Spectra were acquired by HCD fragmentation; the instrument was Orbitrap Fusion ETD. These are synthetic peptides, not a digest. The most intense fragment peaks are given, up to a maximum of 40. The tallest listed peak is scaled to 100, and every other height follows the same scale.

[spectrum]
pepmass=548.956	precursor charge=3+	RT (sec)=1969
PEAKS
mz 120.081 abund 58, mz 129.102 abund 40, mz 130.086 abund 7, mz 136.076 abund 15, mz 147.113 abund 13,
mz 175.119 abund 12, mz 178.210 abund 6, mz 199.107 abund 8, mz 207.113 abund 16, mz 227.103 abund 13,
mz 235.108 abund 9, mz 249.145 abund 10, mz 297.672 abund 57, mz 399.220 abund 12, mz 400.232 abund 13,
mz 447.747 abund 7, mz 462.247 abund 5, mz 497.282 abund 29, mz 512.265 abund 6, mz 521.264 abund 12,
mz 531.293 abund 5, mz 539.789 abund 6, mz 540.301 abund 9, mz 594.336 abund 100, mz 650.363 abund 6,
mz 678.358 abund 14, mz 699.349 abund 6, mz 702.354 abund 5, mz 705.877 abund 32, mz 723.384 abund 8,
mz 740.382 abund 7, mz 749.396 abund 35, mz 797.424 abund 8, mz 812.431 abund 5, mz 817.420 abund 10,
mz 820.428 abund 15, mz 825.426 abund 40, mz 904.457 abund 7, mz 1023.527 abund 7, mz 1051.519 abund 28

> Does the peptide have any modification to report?
No, none to report.

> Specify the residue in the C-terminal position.
Arginine, written R.

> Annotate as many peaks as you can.
175.119 -> y1 +R, 400.232 -> y3 +PQ, 497.282 -> y4 +P, 249.145 -> y4 2+, 594.336 -> y5 +P, 297.672 -> y5 2+, 723.384 -> y6 +E, 820.428 -> y7 +P, 705.877 -> y12 2+, 749.396 -> y13 2+ +S, 235.108 -> b2 +FS, 678.358 -> b6, 825.426 -> b7 +F, 1051.519 -> b9 +PE, 740.382 -> y13-H2O 2+, 904.457 -> b8-H2O, 207.113 -> a2, 650.363 -> a6, 797.424 -> a7, 1023.527 -> a9, 199.107 -> internal-PE-CO, 227.103 -> internal-PE, 120.081 -> imm F

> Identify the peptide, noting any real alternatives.
FSSSRLFPEPPPQR, 99%

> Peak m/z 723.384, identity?
mz=723.384; ion=y6; description=the last 6 residues (EPPPQR), charge 1+

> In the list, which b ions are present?
b2, b6, b7 and b9.

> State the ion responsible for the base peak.
mz=594.336; ion=y5; description=the last 5 residues (PPPQR), charge 1+

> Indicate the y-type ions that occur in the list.
y1, y3, y4, y5, y6, y7, y12 and y13.